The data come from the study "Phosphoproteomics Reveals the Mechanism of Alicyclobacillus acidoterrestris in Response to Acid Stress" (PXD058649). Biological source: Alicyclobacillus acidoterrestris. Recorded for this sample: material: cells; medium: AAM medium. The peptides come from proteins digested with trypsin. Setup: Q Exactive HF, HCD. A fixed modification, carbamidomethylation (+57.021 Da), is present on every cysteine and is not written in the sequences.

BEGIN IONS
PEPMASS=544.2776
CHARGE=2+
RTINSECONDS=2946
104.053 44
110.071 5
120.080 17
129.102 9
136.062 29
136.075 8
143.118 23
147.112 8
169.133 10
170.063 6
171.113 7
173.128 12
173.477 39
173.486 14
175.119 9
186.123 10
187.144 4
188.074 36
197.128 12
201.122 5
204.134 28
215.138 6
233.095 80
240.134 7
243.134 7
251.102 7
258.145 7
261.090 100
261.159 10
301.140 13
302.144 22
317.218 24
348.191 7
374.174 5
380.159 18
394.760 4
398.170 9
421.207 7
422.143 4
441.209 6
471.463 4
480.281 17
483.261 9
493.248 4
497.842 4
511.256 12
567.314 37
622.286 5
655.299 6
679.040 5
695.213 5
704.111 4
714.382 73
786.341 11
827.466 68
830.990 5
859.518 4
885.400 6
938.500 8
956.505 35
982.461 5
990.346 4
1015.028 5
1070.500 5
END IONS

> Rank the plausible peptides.
MEIFSYLGK (0.99)

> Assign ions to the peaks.
b2 (261.09) | a2 (233.10) | y6 (714.38) | y7 (827.47) | immonium M (104.05) | y5 (567.31) | y8 (956.51) | y2 (204.13) | y3 (317.22) | int LG-CO (143.12) | int FSY-H2O (380.16) | immonium F (120.08) | y4 (480.28) | int IFSY (511.26) | int IF (261.16) | y2-H2O (186.12) | y1-H2O (129.10) | int FSY (398.17) | immonium Y (136.08) | y8-H2O (938.50) | y1 (147.11) | int SY (251.10) | int IFS (348.19) | int LG (171.11) | int EI (243.13) | int SYLG (421.21) | int EI-CO (215.14) | b3 (374.17)